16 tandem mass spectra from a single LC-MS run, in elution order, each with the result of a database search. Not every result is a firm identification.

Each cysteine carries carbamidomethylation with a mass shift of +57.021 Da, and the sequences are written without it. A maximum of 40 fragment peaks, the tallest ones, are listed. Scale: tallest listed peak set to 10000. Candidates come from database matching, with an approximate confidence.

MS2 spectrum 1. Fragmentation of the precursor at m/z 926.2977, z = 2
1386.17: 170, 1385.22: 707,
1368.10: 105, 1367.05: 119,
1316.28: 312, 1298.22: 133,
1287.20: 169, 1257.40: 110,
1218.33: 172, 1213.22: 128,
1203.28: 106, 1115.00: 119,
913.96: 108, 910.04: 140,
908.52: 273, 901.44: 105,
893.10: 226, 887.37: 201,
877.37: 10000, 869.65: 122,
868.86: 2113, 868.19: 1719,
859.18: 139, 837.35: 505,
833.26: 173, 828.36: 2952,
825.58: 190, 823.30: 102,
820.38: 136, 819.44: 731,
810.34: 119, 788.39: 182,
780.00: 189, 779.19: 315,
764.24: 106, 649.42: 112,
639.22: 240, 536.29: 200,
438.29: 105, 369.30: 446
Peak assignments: 369.30 [y3], 438.29 [y4-H3PO4], 639.22 [b6], 823.30 [b8-H3PO4], 877.37 [precursor-H3PO4++], 1218.33 [b11-H3PO4], 1316.28 [b11], 1385.22 [b12-H3PO4], 1386.17 [b12-H3PO4 isotope]
Assignment: NSGHQDS[Phospho]DS[Phospho]DLS[Phospho]PPR
ID confidence: 0.95
Modifications: phosphorylation on S7, phosphorylation on S9 and phosphorylation on S12
Calculated mass: 1850.5911 Da
Precursor mass error: -5.5 ppm
Matched intensity: 50%
Neutral mass: 1850.581 Da

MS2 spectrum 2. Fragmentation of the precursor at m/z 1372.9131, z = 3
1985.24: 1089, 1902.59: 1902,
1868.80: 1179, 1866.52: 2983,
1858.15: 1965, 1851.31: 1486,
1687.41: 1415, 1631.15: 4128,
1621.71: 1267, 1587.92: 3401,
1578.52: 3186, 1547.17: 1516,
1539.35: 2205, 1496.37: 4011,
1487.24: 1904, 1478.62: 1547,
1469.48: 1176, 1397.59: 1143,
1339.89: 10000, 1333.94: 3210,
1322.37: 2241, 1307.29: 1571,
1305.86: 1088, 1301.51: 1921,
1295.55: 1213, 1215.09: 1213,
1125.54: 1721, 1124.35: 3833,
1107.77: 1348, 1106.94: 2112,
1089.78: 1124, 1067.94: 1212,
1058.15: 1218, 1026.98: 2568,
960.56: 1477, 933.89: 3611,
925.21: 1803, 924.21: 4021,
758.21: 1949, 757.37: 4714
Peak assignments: 757.37 [y7], 758.21 [y7 isotope], 924.21 [y8], 925.21 [y8 isotope], 933.89 [y18++], 1026.98 [y20++], 1058.15 [y21-H3PO4++], 1106.94 [y21++], 1124.35 [y10], 1125.54 [y10 isotope], 1215.09 [y23++], 1322.37 [b12], 1339.89 [precursor-H3PO4+++], 1487.24 [b28-H2O++], 1496.37 [b28++], 1539.35 [b29++], 1547.17 [b30-H3PO4++], 1578.52 [y29++], 1631.15 [b31-H3PO4++], 1858.15 [y35-H3PO4++ or y34++], 1866.52 [y18], 1902.59 [b17], 1985.24 [b37++]
Assignment: AETVSQSQKS[Phospho]PVSNYSECDAPGNSNSSVSIS[Phospho]PPAESEK selected as M+2
ID confidence: 0.25
Other candidates: AETVSQSQKSPVSNY[Phospho]SECDAPGNSNSSVSIS[Phospho]PPAESEK selected as M+2 - 0.20; AETVSQSQKS[Phospho]PVSN[Deamidated]YSECDAPGNSNSSVSIS[Phospho]PPAESEK selected as M+1 - 0.10; AETVSQSQKSPVS[Phospho]NYSECDAPGNSNSSVSIS[Phospho]PPAESEK selected as M+2 - 0.05
Neutral mass: 4115.717 Da (M+2 peak)

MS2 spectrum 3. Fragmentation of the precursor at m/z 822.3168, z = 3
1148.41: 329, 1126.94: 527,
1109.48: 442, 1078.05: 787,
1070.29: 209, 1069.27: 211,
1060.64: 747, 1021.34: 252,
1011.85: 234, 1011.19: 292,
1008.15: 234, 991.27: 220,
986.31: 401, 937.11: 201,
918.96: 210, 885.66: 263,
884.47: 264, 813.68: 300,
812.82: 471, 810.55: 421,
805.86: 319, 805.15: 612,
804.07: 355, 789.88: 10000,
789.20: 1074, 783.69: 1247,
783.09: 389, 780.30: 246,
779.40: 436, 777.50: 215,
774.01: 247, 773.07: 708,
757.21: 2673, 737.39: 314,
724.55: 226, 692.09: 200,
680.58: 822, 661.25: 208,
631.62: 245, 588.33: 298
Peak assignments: 588.33 [y5], 680.58 [y12++], 783.69 [y20-H2O+++ or y20-NH3+++], 789.20 [y15-H3PO4++ or y20+++], 789.88 [precursor-H3PO4+++], 1078.05 [y19-H3PO4++], 1109.48 [b19++], 1126.94 [y19++]
Assignment: VIS[Phospho]DS[Phospho]ESDIGGS[Phospho]DVEFKPDTK
ID confidence: 0.25
Other candidates: VIS[Phospho]DSES[Phospho]DIGGS[Phospho]DVEFKPDTK - 0.15; VIS[Phospho]DS[Phospho]ESDIGGSDVEFKPDT[Phospho]K - 0.10; VIS[Phospho]DSES[Phospho]DIGGSDVEFKPDT[Phospho]K - 0.05
These differ only in where the modification sits.
Neutral mass: 2463.929 Da

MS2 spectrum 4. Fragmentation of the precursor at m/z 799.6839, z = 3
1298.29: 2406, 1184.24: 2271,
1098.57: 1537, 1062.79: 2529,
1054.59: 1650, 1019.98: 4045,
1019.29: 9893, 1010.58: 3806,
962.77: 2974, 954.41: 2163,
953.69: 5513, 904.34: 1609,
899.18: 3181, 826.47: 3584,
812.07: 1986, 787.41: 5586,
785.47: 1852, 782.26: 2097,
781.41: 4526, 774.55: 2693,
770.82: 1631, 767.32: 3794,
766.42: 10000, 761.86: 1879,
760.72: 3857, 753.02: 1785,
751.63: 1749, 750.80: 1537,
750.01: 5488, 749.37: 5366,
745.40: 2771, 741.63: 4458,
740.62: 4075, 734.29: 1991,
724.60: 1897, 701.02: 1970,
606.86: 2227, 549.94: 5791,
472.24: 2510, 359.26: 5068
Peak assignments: 359.26 [y3], 472.24 [y4], 549.94 [y11++], 606.86 [y12++], 701.02 [y14++], 745.40 [y7], 749.37 [y15++], 766.42 [precursor-H3PO4+++], 812.07 [b7], 826.47 [b16++], 899.18 [b8], 904.34 [b18-H2O++], 962.77 [b19++], 1010.58 [b20-H2O++], 1019.29 [b20++], 1062.79 [b21++ or b22-H3PO4++], 1098.57 [y11], 1184.24 [b11], 1298.29 [b12]
Assignment: MNS[Phospho]PSQSSPGMNPGQASSVLSPR selected as M+1
ID confidence: 0.55
Other candidates: MNSPS[Phospho]QSSPGMNPGQASSVLSPR selected as M+1 - 0.15; MNSPSQSS[Phospho]PGMNPGQASSVLSPR selected as M+1 - 0.10; MNSPSQS[Phospho]SPGMNPGQASSVLSPR selected as M+1 - 0.05
These differ only in where the modification sits.
Neutral mass: 2396.030 Da (M+1 peak)

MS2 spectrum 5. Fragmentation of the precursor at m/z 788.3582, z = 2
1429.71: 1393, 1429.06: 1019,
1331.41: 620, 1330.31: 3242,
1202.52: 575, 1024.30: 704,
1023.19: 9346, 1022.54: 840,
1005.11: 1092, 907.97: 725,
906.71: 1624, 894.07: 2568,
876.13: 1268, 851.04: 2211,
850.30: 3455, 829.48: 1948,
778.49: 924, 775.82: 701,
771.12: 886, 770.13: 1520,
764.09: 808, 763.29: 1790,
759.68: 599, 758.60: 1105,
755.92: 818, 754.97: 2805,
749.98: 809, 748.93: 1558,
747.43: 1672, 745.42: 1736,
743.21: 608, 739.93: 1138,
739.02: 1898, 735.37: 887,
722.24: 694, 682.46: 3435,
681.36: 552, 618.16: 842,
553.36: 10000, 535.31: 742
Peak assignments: 535.31 [y5-H2O], 553.36 [y5], 618.16 [b5], 682.46 [y6], 747.43 [b6], 829.48 [y7], 894.07 [b7], 1023.19 [b8], 1024.30 [b8 isotope], 1202.52 [y10], 1330.31 [b11], 1331.41 [b11 isotope], 1429.71 [b12]
Assignment: DEEEDEFEPPIVK
ID confidence: 0.99
Modifications: none
Calculated mass: 1574.6988 Da
Precursor mass error: +1.9 ppm
Matched intensity: 52%
Neutral mass: 1574.702 Da

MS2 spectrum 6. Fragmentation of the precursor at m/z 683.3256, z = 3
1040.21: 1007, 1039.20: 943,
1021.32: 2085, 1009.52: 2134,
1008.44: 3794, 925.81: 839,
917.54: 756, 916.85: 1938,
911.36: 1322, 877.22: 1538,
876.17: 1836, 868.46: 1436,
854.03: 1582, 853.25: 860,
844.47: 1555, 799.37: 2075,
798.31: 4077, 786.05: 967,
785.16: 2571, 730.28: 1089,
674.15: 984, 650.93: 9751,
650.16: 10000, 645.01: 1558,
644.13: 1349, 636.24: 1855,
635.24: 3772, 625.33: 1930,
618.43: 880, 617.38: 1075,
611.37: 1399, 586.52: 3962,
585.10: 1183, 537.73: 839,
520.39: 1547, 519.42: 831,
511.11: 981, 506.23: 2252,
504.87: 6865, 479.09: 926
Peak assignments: 479.09 [b4], 504.87 [y8++], 511.11 [b9-H2O++], 520.39 [b9++], 586.52 [y9++], 625.33 [b11++], 635.24 [y5], 636.24 [y5 isotope], 785.16 [y13++], 798.31 [y6], 799.37 [y6 isotope], 853.25 [b15-H3PO4++], 868.46 [y14++], 911.36 [y7], 925.81 [y15++], 1008.44 [y8], 1009.52 [y8 isotope]
Assignment: VPDS[Phospho]PATKYPIYPLT[Phospho]PK selected as M+1
ID confidence: 0.90
Other candidates: VPDS[Phospho]PATKYPIY[Phospho]PLTPK selected as M+1 - 0.05
These differ only in where the modification sits.
Modifications: phosphorylation on S4 and phosphorylation on T15
Calculated mass: 2045.9516 Da
Matched intensity: 46%
Neutral mass: 2046.955 Da (M+1 peak)

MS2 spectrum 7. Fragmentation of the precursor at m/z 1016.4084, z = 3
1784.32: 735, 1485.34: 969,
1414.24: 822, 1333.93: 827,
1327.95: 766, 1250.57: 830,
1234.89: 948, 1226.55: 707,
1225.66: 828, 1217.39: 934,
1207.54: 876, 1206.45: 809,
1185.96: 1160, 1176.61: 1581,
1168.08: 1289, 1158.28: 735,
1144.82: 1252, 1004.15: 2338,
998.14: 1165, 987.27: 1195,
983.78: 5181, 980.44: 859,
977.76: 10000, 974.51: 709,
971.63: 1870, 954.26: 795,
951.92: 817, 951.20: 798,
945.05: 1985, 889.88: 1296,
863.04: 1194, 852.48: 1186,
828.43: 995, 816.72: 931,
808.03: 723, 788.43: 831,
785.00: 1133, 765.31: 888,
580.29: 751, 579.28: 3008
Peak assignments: 579.28 [y5], 580.29 [y5 isotope], 765.31 [y6], 788.43 [b14-H3PO4++], 808.03 [y14-H3PO4++], 828.43 [b14-H2O++], 852.48 [y7], 980.44 [y8], 983.78 [precursor-H3PO4+++], 1185.96 [y20-H3PO4++ or b20-H3PO4++], 1206.45 [y10], 1225.66 [b20-H2O++], 1234.89 [y20++ or b20++], 1250.57 [y21-H3PO4++], 1327.95 [b23-H3PO4++]
Assignment: MESTEENEDRLATS[Phospho]S[Phospho]PEQSWPSTFK selected as M+1
ID confidence: 0.40
Other candidates: MESTEENEDRLAT[Phospho]SS[Phospho]PEQSWPSTFK selected as M+1 - 0.30; MES[Phospho]TEENEDRLATSS[Phospho]PEQSWPSTFK selected as M+1 - 0.05; MESTEENEDRLAT[Phospho]S[Phospho]SPEQSWPSTFK selected as M+1 - 0.05
These differ only in where the modification sits.
Neutral mass: 3046.203 Da (M+1 peak)

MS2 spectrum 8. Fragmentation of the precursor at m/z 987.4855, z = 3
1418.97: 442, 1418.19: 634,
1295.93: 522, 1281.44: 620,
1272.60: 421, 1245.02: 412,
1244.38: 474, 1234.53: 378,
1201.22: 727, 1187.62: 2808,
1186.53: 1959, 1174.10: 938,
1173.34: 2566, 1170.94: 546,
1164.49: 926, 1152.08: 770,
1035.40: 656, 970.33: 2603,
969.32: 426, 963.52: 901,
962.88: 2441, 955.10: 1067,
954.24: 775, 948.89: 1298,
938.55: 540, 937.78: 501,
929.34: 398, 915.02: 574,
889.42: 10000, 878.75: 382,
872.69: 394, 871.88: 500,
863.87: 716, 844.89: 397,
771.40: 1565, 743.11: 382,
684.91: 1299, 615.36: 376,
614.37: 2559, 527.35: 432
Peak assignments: 527.35 [y5], 614.37 [y6], 615.36 [y6 isotope], 771.40 [y14++], 889.42 [b10-H2O], 955.10 [b19++], 962.88 [y18++], 970.33 [b20-H3PO4++], 1035.40 [b11], 1164.49 [b23-H2O++], 1170.94 [y23++], 1173.34 [b23++], 1186.53 [b13-NH3], 1272.60 [b14-H2O], 1295.93 [y26-H3PO4++]
Assignment: GLTTVFSGSGQPASQPES[Phospho]PQPLVSPAPSR selected as M+1
ID confidence: 0.80
Other candidates: GLTTVFSGSGQPASQPESPQPLVS[Phospho]PAPSR selected as M+1 - 0.10
These differ only in where the modification sits.
Neutral mass: 2959.435 Da (M+1 peak)

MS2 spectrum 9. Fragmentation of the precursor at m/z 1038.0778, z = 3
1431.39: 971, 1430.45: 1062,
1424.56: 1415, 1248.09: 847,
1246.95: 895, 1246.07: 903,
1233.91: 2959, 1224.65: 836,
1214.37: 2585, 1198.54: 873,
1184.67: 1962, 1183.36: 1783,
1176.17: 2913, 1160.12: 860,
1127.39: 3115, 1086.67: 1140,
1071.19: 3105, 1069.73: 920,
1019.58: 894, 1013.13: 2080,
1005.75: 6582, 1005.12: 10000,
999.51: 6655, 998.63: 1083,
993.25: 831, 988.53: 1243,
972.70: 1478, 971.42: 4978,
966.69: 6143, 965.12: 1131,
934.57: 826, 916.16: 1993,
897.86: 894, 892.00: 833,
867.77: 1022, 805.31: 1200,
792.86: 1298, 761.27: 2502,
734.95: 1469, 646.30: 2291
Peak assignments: 646.30 [y6], 761.27 [y7], 805.31 [b6], 892.00 [b13++], 916.16 [b14-H3PO4++], 965.12 [b14++ or b15-H3PO4++], 971.42 [y9], 1005.75 [precursor-H3PO4+++], 1071.19 [b16++ or b17-H3PO4++], 1086.67 [y10], 1127.39 [b18-H3PO4++], 1183.36 [y11], 1233.91 [b19++ or b20-H3PO4++], 1430.45 [b11-H2O], 1431.39 [b11-H2O isotope]
Assignment: RQFDEESLES[Phospho]FS[Phospho]S[Phospho]M[Oxidation]PDPIDPTTVTK
ID confidence: 0.45
Other candidates: RQFDEES[Phospho]LES[Phospho]FSS[Phospho]M[Oxidation]PDPIDPTTVTK - 0.15; RQFDEES[Phospho]LES[Phospho]FS[Phospho]SM[Oxidation]PDPIDPTTVTK - 0.15; RQFDEES[Phospho]LESFS[Phospho]S[Phospho]M[Oxidation]PDPIDPTTVTK - 0.10
These differ only in where the modification sits.
Neutral mass: 3111.212 Da

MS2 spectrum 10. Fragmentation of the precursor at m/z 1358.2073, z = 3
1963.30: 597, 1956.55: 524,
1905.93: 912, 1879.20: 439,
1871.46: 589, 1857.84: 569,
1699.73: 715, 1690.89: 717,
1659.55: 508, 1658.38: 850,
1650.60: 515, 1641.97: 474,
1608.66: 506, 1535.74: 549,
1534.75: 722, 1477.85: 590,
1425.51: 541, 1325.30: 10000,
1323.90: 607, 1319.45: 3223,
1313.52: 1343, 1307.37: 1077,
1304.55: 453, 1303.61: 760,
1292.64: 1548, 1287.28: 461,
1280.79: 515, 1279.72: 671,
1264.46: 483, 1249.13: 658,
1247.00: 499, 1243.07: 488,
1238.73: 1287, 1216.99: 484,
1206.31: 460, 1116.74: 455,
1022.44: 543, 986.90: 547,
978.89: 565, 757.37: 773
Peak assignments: 757.37 [y7], 978.89 [b17++], 1238.73 [y32+++], 1303.61 [y12], 1304.55 [y12 isotope], 1323.90 [y23++], 1325.30 [precursor-H3PO4+++], 1425.51 [b12], 1658.38 [b28++], 1699.73 [b29-H2O++], 1857.84 [y32++], 1871.46 [b32++], 1879.20 [b33-H3PO4++], 1956.55 [b17], 1963.30 [b34++]
Assignment: IDEPNTPYHNMIGDDEDAYS[Phospho]DS[Phospho]EGNEVM[Oxidation]TPDILAK selected as M+1
ID confidence: 0.25
Other candidates: IDEPNT[Phospho]PYHNMIGDDEDAYS[Phospho]DSEGNEVM[Oxidation]TPDILAK selected as M+1 - 0.20; IDEPNT[Phospho]PYHNMIGDDEDAYSDS[Phospho]EGNEVM[Oxidation]TPDILAK selected as M+1 - 0.15; IDEPNTPYHNMIGDDEDAY[Phospho]S[Phospho]DSEGNEVM[Oxidation]TPDILAK selected as M+1 - 0.05
These differ only in where the modification sits.
Neutral mass: 4071.600 Da (M+1 peak)

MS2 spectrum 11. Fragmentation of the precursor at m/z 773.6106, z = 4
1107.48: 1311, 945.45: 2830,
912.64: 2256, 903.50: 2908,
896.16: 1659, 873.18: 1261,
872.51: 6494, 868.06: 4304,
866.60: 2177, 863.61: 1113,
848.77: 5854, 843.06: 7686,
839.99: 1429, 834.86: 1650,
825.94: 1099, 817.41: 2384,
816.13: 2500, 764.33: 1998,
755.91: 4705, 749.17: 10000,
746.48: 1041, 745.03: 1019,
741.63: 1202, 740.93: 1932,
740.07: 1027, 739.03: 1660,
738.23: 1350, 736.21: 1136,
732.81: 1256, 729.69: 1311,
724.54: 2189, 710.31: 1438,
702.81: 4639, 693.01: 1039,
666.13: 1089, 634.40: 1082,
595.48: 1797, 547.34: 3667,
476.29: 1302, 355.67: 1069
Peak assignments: 355.67 [y6++], 476.29 [b5], 547.34 [b6], 595.48 [y10++], 702.81 [y12++], 710.31 [y6], 729.69 [b16++], 736.21 [y21+++], 749.17 [precursor-H3PO4++++], 755.91 [b17-H2O++], 817.41 [y15++], 848.77 [y25+++], 868.06 [y16++], 872.51 [y26+++], 903.50 [y17++], 945.45 [y28+++], 1107.48 [b24++]
Assignment: AGEFAAPGALELSAATASASQAKLS[Phospho]PSSS[Phospho]PR selected as M+1
ID confidence: 0.55
Other candidates: AGEFAAPGALELSAATASASQAKLS[Phospho]PSS[Phospho]SPR selected as M+1 - 0.15; AGEFAAPGALELSAATASASQAKLS[Phospho]PS[Phospho]SSPR selected as M+1 - 0.15; AGEFAAPGALELSAATASAS[Phospho]QAKLSPSSS[Phospho]PR selected as M+1 - 0.05
These differ only in where the modification sits.
Neutral mass: 3090.413 Da (M+1 peak)

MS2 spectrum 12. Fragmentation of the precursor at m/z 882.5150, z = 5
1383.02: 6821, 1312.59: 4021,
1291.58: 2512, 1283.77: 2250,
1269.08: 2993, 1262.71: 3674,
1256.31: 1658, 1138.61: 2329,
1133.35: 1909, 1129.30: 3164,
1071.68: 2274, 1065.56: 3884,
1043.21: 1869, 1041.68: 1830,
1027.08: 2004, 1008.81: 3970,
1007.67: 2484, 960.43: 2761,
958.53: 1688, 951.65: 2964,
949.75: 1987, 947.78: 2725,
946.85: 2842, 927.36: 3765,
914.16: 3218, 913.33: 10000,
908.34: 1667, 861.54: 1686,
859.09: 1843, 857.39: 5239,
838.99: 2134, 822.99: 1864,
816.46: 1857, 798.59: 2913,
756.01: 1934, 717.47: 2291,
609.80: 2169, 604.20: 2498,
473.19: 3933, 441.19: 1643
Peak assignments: 473.19 [y4], 604.20 [y5], 861.54 [y7], 913.33 [b16++], 949.75 [y15++], 958.53 [y16-H3PO4++ or y8-H2O], 1129.30 [y19++ or y20-H3PO4++], 1133.35 [b20++], 1291.58 [y22++], 1312.59 [b24++], 1383.02 [b36+++]
Assignment: FSEMMDHM[Oxidation]GGDEDVDLPEVDGADDDS[Phospho]QDS[Phospho]DDEKMPDLE selected as M+2
ID confidence: 0.30
Other candidates: FSEMM[Oxidation]DHMGGDEDVDLPEVDGADDDS[Phospho]QDS[Phospho]DDEKMPDLE selected as M+2 - 0.25; FSEM[Oxidation]MDHMGGDEDVDLPEVDGADDDS[Phospho]QDS[Phospho]DDEKMPDLE selected as M+2 - 0.25
These differ only in where the modification sits.
Neutral mass: 4407.539 Da (M+2 peak)

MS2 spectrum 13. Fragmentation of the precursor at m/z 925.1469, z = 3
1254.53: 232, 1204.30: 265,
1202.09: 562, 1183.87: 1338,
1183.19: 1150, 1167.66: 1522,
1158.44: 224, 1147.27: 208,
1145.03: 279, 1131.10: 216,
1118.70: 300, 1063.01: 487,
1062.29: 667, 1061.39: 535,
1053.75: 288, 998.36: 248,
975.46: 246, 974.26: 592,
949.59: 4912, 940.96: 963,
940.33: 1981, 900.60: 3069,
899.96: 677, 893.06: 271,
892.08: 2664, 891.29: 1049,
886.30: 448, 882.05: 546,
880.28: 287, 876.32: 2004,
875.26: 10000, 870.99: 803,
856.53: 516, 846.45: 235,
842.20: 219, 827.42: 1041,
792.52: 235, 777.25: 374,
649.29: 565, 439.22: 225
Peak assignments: 439.22 [y3], 649.29 [y5], 777.25 [y7-H3PO4], 875.26 [y7], 891.29 [b17-H2O++ or b17-NH3++], 892.08 [precursor-H3PO4+++], 940.33 [b18-H2O++], 949.59 [b18++], 974.26 [y8], 1061.39 [y9], 1118.70 [b22-H3PO4++], 1145.03 [y20++], 1167.66 [b22++], 1202.09 [b23-H3PO4++], 1254.53 [b12]
Assignment: GILISPAKS[Phospho]PPIDLTQSVPEPLS[Phospho]PR selected as M+1
ID confidence: 0.50
Other candidates: GILIS[Phospho]PAKSPPIDLTQSVPEPLS[Phospho]PR selected as M+1 - 0.35
These differ only in where the modification sits.
Neutral mass: 2772.419 Da (M+1 peak)

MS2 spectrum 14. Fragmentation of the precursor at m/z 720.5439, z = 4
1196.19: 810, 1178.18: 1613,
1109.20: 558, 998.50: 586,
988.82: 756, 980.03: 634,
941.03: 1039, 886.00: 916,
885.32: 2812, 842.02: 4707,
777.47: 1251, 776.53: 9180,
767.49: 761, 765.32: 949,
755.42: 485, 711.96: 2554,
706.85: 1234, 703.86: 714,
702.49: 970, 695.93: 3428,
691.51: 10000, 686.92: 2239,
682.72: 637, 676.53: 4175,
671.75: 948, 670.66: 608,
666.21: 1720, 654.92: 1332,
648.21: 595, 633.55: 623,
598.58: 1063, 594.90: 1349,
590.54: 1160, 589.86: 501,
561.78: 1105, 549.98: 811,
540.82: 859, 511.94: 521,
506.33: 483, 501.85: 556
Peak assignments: 501.85 [y8++], 561.78 [y13+++], 594.90 [y9++], 676.53 [y10++], 695.93 [precursor-H3PO4++++], 711.96 [y11++], 776.53 [y12++], 842.02 [y13++], 885.32 [y14++], 998.50 [y16-H2O++], 1109.20 [b9], 1178.18 [b10-H2O], 1196.19 [b10 or y19-H2O++]
Assignment: SS[Phospho]SQDS[Phospho]LDESMEAYWTELENIKR selected as M+1
ID confidence: 0.20
Other candidates: SS[Phospho]S[Phospho]QDSLDESMEAYWTELENIKR selected as M+1 - 0.20; SSS[Phospho]QDS[Phospho]LDESMEAYWTELENIKR selected as M+1 - 0.20; S[Phospho]S[Phospho]SQDSLDESMEAYWTELENIKR selected as M+1 - 0.10
These differ only in where the modification sits.
Neutral mass: 2878.146 Da (M+1 peak)

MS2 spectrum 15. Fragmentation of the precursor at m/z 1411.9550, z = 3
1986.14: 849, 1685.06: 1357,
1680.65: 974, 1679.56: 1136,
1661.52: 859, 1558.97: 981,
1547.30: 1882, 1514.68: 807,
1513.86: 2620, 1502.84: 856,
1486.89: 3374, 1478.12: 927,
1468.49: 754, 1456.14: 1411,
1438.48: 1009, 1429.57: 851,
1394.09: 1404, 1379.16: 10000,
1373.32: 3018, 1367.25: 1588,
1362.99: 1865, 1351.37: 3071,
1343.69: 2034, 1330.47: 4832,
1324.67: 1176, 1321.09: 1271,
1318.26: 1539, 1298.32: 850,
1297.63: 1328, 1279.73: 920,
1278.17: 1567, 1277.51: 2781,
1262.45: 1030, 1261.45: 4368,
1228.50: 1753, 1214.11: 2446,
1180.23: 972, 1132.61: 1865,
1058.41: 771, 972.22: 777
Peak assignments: 1058.41 [b19++], 1132.61 [b10], 1180.23 [y21++ or y22-H3PO4++], 1214.11 [b22++], 1228.50 [y23-H3PO4++ or y33+++], 1261.45 [b11], 1262.45 [b11 isotope], 1277.51 [y23++ or y34+++], 1279.73 [b23++], 1321.09 [y24++], 1343.69 [b24++], 1362.99 [b37+++], 1379.16 [precursor-H3PO4+++], 1438.48 [y26++], 1456.14 [b26++], 1486.89 [y27++], 1513.86 [b27++], 1547.30 [y14], 1661.52 [b15-H2O], 1679.56 [b15], 1680.65 [b15 isotope]
Assignment: ADDTFEALRIEPFSSPPELPDVMKPQDS[Phospho]GGS[Phospho]ANEQAVQ selected as M+1
ID confidence: 0.85
Modifications: phosphorylation on S28 and phosphorylation on S31
Calculated mass: 4231.8334 Da
Matched intensity: 61%
Neutral mass: 4232.843 Da (M+1 peak)

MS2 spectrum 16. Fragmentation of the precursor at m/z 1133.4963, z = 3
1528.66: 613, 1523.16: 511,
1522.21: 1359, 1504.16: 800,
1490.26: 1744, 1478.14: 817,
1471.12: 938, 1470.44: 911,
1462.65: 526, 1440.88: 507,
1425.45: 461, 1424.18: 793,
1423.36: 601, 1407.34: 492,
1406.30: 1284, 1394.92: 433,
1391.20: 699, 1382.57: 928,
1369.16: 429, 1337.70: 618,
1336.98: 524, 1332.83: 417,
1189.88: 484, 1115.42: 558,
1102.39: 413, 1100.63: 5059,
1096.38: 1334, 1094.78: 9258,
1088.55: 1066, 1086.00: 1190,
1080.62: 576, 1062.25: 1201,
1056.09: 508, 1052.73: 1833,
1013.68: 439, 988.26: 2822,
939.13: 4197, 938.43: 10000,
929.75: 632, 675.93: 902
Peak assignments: 675.93 [y12++], 938.43 [y16++], 988.26 [y17++], 1052.73 [y18++ or y27+++], 1096.38 [y19++], 1100.63 [precursor-H3PO4+++], 1102.39 [b18++], 1336.98 [y23++], 1391.20 [b23++], 1394.92 [y24++], 1423.36 [b12], 1478.14 [y25++], 1490.26 [b25++], 1528.66 [y26++]
Assignment: LEVTS[Phospho]DS[Phospho]EDASEVPEWLREGEYVVVGTNK selected as M+1
ID confidence: 0.45
Other candidates: LEVT[Phospho]SDS[Phospho]EDASEVPEWLREGEYVVVGTNK selected as M+1 - 0.15; LEVTS[Phospho]DSEDAS[Phospho]EVPEWLREGEYVVVGTNK selected as M+1 - 0.10; LEVTSDS[Phospho]EDAS[Phospho]EVPEWLREGEYVVVGTNK selected as M+1 - 0.05
These differ only in where the modification sits.
Neutral mass: 3397.467 Da (M+1 peak)

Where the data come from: Origin (species): Mus musculus. Sample conditions: run type: fraction series; material: testis; extract: phosphopeptides, SCX-IMAC enrichment; fraction: 4. Digestion enzyme: trypsin. Which instrument and fragmentation? LTQ Orbitrap and CID. Fragment masses are of low resolution, good to about 0.5 m/z.